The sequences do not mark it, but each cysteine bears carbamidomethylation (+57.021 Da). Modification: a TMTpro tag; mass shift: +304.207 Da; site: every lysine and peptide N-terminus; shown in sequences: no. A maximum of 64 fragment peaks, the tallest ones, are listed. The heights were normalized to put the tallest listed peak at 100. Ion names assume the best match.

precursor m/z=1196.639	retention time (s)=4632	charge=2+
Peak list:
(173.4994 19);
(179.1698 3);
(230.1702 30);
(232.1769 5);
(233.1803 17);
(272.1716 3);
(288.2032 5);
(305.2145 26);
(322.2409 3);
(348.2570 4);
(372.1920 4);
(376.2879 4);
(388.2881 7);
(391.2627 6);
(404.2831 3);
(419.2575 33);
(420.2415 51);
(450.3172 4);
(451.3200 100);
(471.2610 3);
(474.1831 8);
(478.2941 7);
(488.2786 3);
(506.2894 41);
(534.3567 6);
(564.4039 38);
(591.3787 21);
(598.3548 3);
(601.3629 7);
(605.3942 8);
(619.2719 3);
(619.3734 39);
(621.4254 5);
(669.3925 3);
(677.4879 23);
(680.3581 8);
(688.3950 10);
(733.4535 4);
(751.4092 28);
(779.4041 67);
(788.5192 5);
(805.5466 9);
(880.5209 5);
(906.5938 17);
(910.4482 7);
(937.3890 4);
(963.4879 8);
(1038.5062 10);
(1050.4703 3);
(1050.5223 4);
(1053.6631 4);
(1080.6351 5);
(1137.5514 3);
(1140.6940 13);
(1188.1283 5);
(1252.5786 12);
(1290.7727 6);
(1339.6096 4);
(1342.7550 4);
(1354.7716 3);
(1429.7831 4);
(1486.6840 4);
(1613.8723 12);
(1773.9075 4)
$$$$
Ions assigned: 451.32 y(1), 779.40 b(4), 506.29 b(2), 619.37 b(3), 564.40 y(2), 419.26 b(1), 751.41 a(4), 305.21 whole tag, 677.49 y(3), 591.38 a(3), 906.59 y(5), 1140.69 y(7), 805.55 y(4), 963.49 b(6), 478.29 a(2), 601.36 b(3)-H2O, 391.26 a(1), 788.52 y(4)-NH3, 1053.66 y(6), 1050.52 b(7), 488.28 b(2)-H2O, 1137.55 b(8)
Leading candidate: NSLCPSSSNSFTQLLK selected as M+1
P(correct): 0.90
Lower-ranked matches: none
PTMs: only the fixed ones
Elemental formula: C91[13C]14H173N23[15N]4O33S
Calculated mass: 2390.2761 Da
Explained intensity: 62%
Cleavages seen: 14 of 15
Order taken from the database: P5-S6
Another precursor seems to contribute: DPYTEQPISLFQAM(ox)K, charge 2, m/z 1196.64; its peaks: 598.35 y(2), 669.39 y(3), 680.36 b(3), 910.45 b(5), 1038.51 b(6), 1354.77 y(9)

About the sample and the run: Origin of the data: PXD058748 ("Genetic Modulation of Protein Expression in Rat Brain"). The sample originates from Rattus norvegicus. Experimental condition: material: whole brain. enzyme=trypsin. Fragmentation: HCD; instrument: Orbitrap Fusion.